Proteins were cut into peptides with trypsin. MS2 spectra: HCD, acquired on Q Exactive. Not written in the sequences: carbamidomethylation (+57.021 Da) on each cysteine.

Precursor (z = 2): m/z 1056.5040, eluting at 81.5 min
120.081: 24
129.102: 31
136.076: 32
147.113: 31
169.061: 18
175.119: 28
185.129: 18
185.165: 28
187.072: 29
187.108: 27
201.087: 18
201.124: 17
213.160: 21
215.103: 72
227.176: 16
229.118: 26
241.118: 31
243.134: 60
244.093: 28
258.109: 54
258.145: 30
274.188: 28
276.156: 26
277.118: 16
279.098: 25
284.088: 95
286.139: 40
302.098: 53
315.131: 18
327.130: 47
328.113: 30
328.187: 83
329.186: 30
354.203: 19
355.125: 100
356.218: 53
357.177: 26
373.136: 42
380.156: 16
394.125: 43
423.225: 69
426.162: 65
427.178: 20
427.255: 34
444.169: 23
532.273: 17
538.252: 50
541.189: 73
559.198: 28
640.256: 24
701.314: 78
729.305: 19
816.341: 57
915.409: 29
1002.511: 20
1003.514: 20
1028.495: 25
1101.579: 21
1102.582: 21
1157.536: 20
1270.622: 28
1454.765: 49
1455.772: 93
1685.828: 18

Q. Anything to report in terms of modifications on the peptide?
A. None.

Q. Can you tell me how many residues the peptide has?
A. Peptide length = 19 residues.

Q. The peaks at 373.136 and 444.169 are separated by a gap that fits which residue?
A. Taking the difference yields 71.033, in agreement with alanine (A), residue mass 71.037.

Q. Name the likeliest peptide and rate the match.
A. {"EGDAADVAILELVDYDFEK": "very high"}

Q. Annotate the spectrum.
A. 120.081 = imm F, 129.102 = y1-H2O, 136.076 = imm Y, 147.113 = y1, 169.061 = b2-H2O, 185.129 = AI internal, 185.165 = LV-CO internal, 187.072 = b2, 187.108 = DV-CO internal, 213.160 = LV internal, 215.103 = DV internal, 227.176 = IL internal, 243.134 = LE internal, 244.093 = GDA internal, 258.109 = DAA internal, 258.145 = y2-H2O, 276.156 = y2, 277.118 = FE internal, 279.098 = DY internal, 284.088 = b3-H2O, 286.139 = ADV internal, 302.098 = b3, 315.131 = GDAA internal, 328.187 = LVD internal, 355.125 = b4-H2O, 356.218 = ILE internal, 357.177 = AADV internal, 373.136 = b4, 394.125 = DYD internal, 423.225 = y3, 426.162 = b5-H2O, 427.255 = AILE internal, 444.169 = b5, 538.252 = y4, 541.189 = b6-H2O, 559.198 = b6, 640.256 = b7-H2O, 701.314 = y5, 729.305 = b8, 816.341 = y6, 915.409 = y7, 1028.495 = y8, 1157.536 = y9, 1270.622 = y10

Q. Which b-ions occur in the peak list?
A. b2, b3, b4, b5, b6 and b8.